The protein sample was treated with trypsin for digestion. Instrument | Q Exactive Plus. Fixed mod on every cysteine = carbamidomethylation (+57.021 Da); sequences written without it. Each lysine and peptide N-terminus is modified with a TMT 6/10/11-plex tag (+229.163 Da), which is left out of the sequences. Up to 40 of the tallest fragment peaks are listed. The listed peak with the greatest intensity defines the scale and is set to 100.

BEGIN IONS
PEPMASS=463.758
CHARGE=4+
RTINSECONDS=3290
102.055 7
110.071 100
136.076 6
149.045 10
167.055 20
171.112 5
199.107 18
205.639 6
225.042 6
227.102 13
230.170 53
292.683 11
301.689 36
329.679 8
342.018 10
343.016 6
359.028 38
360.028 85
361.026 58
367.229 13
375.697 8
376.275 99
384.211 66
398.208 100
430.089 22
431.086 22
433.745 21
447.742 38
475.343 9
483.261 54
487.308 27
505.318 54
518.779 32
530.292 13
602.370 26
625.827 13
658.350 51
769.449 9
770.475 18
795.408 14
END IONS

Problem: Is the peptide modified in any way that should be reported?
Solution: No.

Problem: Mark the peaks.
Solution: 376.28 y1 +K, 505.32 y2 +E, 602.37 y3 +P, 301.69 y3++, 367.23 b1 +H, 530.29 b2 +Y, 658.35 b3 +Q, 329.68 b3++, 795.41 b4 +H, 398.21 b4++, 447.74 b5++ +V, 483.26 b6++ +A, 518.78 b7++ +A, 625.83 b9++ +VD, 487.31 y2-H2O, 292.68 y3-H2O++, 171.11 internal VA, 199.11 internal PE-CO, 227.10 internal PE, 102.06 Imm-E, 110.07 Imm-H, 136.08 Imm-Y, 230.17 whole tag

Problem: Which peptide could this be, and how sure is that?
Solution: HYQHVAAVDPEK
Conf.: very strong, 99%

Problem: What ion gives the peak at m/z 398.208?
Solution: m/z 398.208: b4++, the first 4 residues (HYQH), charge 2+.

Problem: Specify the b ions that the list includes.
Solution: b1, b2, b3, b4, b5, b6, b7 and b9.

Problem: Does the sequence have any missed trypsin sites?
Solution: No, none.